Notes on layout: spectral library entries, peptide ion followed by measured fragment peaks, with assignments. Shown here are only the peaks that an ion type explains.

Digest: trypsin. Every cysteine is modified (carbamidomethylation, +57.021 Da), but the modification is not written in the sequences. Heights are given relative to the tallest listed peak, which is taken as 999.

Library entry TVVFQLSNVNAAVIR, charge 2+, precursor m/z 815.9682
101.071	61	immonium Q
120.081	249	immonium F
173.128	482	a2
175.119	168	y1
201.123	896	b2
219.149	121	internal-VF-CO
247.143	114	internal-VF
276.134	319	internal-FQ
282.181	26	b3-H2O
288.202	122	y2
300.191	401	b3
375.202	146	internal-VFQ
387.271	87	y3
389.217	25	internal-FQL
419.264	22	a4
429.248	20	b4-H2O
447.259	60	b4
458.308	93	y4
488.285	18	internal-VFQL
529.343	87	y5
547.326	18	a5
557.308	25	b5-H2O
575.319	44	b5
583.834	48	y11-H2O(2+)
584.335	55	y11-H2O(2+)+i
643.386	293	y6
670.391	26	b6-H2O
688.399	18	b6
742.455	134	y7
856.499	271	y8
926.500	45	y9-NH3
943.530	999	y9
1039.592	28	y10-NH3
1056.614	704	y10
1166.656	26	y11-H2O
1167.650	90	y11-NH3
1184.671	400	y11
1314.715	23	y12-NH3
1331.741	348	y12
1430.816	109	y13
Confidence: 0.99

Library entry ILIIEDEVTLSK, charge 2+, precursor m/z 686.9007
129.102	100	y1-H2O
130.086	36	y1-NH3
147.113	72	y1
197.128	33	internal-TL-H2O
199.180	999	a2
201.123	25	internal-VT
215.139	66	internal-TL
216.134	21	y2-H2O
227.175	979	b2
229.118	24	internal-EV
234.145	99	y2
243.134	58	internal-IE
245.077	29	internal-ED
340.259	184	b3
344.145	27	internal-DEV
347.229	73	y3
356.219	31	internal-IIE
358.161	26	internal-IED
374.119	33	internal-EDE
445.193	28	internal-DEVT
448.276	201	y4
469.304	25	internal-LIIE
473.187	35	internal-EDEV
487.204	34	internal-IEDE
547.344	73	y5
676.387	70	y6
791.413	168	y7
902.446	67	y8-H2O
920.455	465	y8
1033.540	448	y9
1146.624	335	y10
1259.710	45	y11
Confidence: 0.99